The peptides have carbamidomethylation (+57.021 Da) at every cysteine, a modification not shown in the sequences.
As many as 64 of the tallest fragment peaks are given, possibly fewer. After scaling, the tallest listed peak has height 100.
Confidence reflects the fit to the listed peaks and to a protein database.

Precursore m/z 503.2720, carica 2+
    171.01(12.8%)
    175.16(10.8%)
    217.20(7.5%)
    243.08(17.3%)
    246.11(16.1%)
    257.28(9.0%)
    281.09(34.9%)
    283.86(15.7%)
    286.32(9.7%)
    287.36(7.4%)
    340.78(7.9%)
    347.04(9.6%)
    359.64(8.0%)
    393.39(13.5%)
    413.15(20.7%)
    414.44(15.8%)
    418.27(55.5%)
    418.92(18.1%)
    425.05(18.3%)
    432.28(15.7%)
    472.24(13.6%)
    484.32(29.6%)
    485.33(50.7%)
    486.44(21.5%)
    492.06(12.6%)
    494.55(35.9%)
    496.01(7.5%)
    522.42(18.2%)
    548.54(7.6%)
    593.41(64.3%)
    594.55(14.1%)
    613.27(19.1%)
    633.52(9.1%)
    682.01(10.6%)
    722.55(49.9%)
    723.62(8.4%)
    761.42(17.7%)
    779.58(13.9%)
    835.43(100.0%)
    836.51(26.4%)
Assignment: AVLEAEFAR
Probability correct: 99%
Modifications: none; Calculated monoisotopic mass: 1004.5291 Da; Matched intensity: 58%; Cleavages seen: 7 of 8; Protein: Uncharacterized protein (OsJ_08332, B9F2X6); Measured neutral mass: 1004.529 Da
Assignments:
m/z 835.43: y7
m/z 593.41: y5
m/z 418.27: y7^2
m/z 722.55: y6
m/z 494.55: precursor-18^2
m/z 484.32: b5
m/z 836.51: y7 M+1
m/z 413.15: b4
m/z 613.27: b6
m/z 522.42: y4
m/z 246.11: y2
m/z 594.55: y5 M+1
m/z 393.39: y3
m/z 171.01: b2
m/z 175.16: y1
m/z 723.62: y6 M+1

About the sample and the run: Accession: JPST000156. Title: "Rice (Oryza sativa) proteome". The sample was obtained from Oryza sativa. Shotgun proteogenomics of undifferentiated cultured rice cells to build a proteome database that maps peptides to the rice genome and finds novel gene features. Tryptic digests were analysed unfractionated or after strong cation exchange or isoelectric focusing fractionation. For digestion, trypsin was used. Data were collected on LTQ Orbitrap. Fragment m/z values are accurate only to about 0.5.